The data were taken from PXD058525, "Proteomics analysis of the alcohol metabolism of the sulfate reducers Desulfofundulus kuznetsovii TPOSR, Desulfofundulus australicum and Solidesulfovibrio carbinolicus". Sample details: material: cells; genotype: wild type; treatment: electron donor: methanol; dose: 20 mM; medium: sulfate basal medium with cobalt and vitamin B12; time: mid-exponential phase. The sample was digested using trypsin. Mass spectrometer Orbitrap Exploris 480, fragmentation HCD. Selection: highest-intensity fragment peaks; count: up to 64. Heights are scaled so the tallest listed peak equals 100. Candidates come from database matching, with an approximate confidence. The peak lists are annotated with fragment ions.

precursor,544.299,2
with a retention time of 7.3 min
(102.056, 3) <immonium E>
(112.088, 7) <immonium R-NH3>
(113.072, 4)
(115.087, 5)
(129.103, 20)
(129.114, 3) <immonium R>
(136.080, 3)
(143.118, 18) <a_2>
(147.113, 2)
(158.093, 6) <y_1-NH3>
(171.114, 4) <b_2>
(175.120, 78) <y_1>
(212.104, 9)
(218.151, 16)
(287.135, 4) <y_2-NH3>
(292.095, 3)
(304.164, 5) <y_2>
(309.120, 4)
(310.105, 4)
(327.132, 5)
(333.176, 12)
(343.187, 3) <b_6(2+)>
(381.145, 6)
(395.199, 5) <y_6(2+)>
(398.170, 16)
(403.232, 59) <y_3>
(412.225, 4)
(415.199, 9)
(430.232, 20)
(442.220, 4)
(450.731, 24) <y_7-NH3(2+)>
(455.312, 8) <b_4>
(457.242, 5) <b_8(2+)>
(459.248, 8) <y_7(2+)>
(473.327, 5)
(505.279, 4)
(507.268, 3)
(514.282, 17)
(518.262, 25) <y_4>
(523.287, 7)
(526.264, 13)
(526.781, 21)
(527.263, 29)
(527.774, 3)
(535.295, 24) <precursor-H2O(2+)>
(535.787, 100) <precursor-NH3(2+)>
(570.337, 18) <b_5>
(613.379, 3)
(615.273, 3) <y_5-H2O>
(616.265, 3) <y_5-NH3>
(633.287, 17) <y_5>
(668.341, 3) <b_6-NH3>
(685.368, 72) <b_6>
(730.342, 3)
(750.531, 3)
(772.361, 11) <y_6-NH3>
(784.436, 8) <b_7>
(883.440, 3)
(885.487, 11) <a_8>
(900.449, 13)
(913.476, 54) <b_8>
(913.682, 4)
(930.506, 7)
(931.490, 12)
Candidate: GIKRDDVER
Match confidence: very high
PTMs: none
Molecular formula: C44H78N16O16
Calculated monoisotopic mass: 1086.5782 Da
Cleavages seen: 7 of 8
Protein: Elongation factor Tu (tuf, A0A4P6HN18)
Neutral mass: 1086.583 Da
Residues whose order the peaks leave open: G1-I2